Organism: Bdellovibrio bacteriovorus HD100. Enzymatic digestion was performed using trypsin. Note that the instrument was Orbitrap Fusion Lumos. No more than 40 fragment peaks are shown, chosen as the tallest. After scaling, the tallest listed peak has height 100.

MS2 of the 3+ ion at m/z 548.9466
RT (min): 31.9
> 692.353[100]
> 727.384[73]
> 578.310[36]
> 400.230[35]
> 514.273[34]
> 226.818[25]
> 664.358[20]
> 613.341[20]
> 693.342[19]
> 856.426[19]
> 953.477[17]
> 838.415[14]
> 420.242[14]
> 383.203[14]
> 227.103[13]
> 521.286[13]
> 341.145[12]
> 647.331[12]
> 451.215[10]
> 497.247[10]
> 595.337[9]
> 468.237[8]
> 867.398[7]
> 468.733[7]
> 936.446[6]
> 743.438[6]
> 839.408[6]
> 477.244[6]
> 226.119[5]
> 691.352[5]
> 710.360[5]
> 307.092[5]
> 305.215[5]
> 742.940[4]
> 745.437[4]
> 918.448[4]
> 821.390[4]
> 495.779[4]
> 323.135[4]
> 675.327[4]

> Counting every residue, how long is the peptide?
It contains 12 residues.

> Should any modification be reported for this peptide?
Reportable modification: yes; a TMTpro tag on the N-terminus.

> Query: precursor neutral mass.
Using (m/z − 1.00728) × 3, the mass is 1643.818 Da.

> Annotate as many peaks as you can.
- 400.230: y3 +PQR
- 514.273: y4 +N
- 613.341: y5 +V
- 727.384: y6 +N
- 856.426: y7 +E
- 953.477: y8 +P
- 477.244: y8++
- 420.242: b1 +[TMTpro]-D
- 521.286: b2 +T
- 578.310: b3 +G
- 692.353: b4 +N
- 918.448: b6 +PE
- 383.203: y3-NH3
- 497.247: y4-NH3
- 710.360: y6-NH3
- 838.415: y7-H2O
- 839.408: y7-NH3
- 936.446: y8-NH3
- 468.237: y8-H2O++
- 468.733: y8-NH3++
- 675.327: b4-NH3
- 664.358: a4
- 226.119: int PQ
- 227.103: int PE
- 323.135: int NPE-H2O
- 341.145: int NPE
- 305.215: intact tag

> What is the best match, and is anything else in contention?
[TMTpro]-DTGNPENVNPQR
Est. probability: 99%
Not ruled out: none

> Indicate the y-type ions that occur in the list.
y3, y4, y5, y6, y7 and y8.

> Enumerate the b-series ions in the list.
b1, b2, b3, b4 and b6.